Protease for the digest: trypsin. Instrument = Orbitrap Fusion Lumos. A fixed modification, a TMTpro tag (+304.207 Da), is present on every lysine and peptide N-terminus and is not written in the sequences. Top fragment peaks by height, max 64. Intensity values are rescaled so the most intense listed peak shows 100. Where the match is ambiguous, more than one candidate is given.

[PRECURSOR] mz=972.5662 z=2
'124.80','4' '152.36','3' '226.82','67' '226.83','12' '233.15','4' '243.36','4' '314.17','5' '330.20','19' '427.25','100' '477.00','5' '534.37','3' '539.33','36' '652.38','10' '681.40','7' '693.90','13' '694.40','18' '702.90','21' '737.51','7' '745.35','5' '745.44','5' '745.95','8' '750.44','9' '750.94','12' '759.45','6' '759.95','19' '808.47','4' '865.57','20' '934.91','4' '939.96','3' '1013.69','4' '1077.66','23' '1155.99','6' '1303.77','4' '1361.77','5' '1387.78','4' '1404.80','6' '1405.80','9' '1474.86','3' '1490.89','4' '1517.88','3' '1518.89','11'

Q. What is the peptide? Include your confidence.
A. KQPDPETLPPTL
Certainty: 0.99
Other possibilities: nothing close

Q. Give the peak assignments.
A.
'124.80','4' [n/a] '152.36','3' [n/a] '226.82','67' [n/a] '226.83','12' [n/a] '233.15','4' [y2] '243.36','4' [n/a] '314.17','5' [n/a] '330.20','19' [y3] '427.25','100' [y4] '477.00','5' [n/a] '534.37','3' [n/a] '539.33','36' [n/a] '652.38','10' [b6++] '681.40','7' [n/a] '693.90','13' [b7-H2O++] '694.40','18' [b7-H2O++ M+1] '702.90','21' [b7++] '737.51','7' [b1] '745.35','5' [n/a] '745.44','5' [n/a] '745.95','8' [n/a] '750.44','9' [b8-H2O++] '750.94','12' [b8-NH3++] '759.45','6' [b8++] '759.95','19' [n/a] '808.47','4' [n/a] '865.57','20' [b2] '934.91','4' [n/a] '939.96','3' [n/a] '1013.69','4' [n/a] '1077.66','23' [b4] '1155.99','6' [n/a] '1303.77','4' [n/a] '1361.77','5' [n/a] '1387.78','4' [b7-NH3] '1404.80','6' [b7] '1405.80','9' [b7 M+1] '1474.86','3' [n/a] '1490.89','4' [n/a] '1517.88','3' [b8] '1518.89','11' [n/a]

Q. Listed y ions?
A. y2, y3 and y4.

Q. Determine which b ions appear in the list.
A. b1, b2, b4, b6, b7 and b8.

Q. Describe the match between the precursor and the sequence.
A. Theoretical m/z 972.5685; mass error -2.4 ppm.